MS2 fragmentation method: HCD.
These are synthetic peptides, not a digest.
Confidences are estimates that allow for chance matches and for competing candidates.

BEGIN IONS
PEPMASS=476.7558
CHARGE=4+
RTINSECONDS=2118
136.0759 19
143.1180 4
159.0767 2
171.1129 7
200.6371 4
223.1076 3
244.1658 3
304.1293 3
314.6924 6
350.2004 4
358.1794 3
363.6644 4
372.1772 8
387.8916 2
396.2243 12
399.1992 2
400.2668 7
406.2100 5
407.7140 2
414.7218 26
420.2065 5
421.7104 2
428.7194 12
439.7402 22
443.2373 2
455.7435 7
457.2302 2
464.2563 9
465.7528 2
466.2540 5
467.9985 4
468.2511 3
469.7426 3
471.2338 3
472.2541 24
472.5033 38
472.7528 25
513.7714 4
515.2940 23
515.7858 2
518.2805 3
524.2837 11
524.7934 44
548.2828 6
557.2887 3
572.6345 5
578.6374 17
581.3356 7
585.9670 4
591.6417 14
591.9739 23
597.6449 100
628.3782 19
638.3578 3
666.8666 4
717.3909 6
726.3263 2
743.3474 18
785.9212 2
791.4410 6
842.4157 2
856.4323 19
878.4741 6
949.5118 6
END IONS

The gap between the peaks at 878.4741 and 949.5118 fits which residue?
Taking the difference yields 71.0377, in agreement with alanine (A), residue mass 71.0371.

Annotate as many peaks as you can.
[(244.1658, "y2+"), (400.2668, "y3+"), (200.6371, "y3++"), (515.2940, "y4+"), (628.3782, "y5+"), (314.6924, "y5++"), (791.4410, "y6+"), (396.2243, "y6++"), (878.4741, "y7+"), (439.7402, "y7++"), (949.5118, "y8+"), (524.7934, "y9++"), (350.2004, "y9+++"), (581.3356, "y10++"), (387.8916, "y10+++"), (638.3578, "y11++"), (666.8666, "y12++"), (717.3909, "y13++"), (785.9212, "y14++"), (524.2837, "y14+++"), (578.6374, "y15+++"), (597.6449, "y16+++"), (171.1129, "b2+"), (471.2338, "b4+"), (743.3474, "b7+"), (372.1772, "b7++"), (856.4323, "b8+"), (428.7194, "b8++"), (513.7714, "b10++"), (557.2887, "b11++"), (466.2540, "y8-H2O++"), (515.7858, "y9-H2O++"), (726.3263, "b7-NH3+"), (363.6644, "b7-NH3++"), (420.2065, "b8-NH3++"), (469.7426, "b9-NH3++"), (548.2828, "b11-H2O++"), (143.1180, "a2+"), (443.2373, "a4+"), (472.2541, "precursor-H2O++++"), (472.5033, "precursor-NH3++++"), (159.0767, "internal TG"), (136.0759, "imm Y"), (472.7528, "precursor-NH3++++ 13C")]

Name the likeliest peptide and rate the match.
LGYHTGNLVASYLDRPK 0.99